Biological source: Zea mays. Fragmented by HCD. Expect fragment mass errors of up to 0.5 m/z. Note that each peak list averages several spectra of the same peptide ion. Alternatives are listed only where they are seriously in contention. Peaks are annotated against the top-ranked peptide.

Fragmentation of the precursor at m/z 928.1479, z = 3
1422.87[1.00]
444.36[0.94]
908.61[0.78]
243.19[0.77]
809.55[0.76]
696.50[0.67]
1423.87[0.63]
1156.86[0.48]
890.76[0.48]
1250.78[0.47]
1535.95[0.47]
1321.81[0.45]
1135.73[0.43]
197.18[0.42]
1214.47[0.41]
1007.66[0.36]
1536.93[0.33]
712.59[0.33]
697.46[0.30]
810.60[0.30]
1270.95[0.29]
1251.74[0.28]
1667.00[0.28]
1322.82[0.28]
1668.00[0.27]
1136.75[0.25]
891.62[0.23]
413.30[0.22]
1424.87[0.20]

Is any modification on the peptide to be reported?
No modification to report.

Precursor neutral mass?
Take the m/z, subtract 1.00728, multiply what remains by 3, and you get 2781.422 Da.

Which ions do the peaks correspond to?
444.36 (y4); 696.50 (y6); 809.55 (y7); 908.61 (y8); 1007.66 (y9); 1135.73 (y10); 1250.78 (y11); 1321.81 (y12); 1422.87 (y13); 1535.95 (y14); 1667.00 (y15); 890.76 (y16^2+); 1156.86 (y21^2+); 1214.47 (y22^2+); 1270.95 (y23^2+); 243.19 (b2); 697.46 (y6 iso1); 810.60 (y7 iso1); 1136.75 (y10 iso1); 1251.74 (y11 iso1); 1322.82 (y12 iso1); 1423.87 (y13 iso1); 1536.93 (y14 iso1); 1668.00 (y15 iso1)

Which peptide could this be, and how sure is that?
EILDSQDTTLMITADQVVLHDGVIR
How sure: near certain

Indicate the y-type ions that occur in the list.
y4, y6, y7, y8, y9, y10, y11, y12, y13, y14, y15, y16, y21, y22 and y23.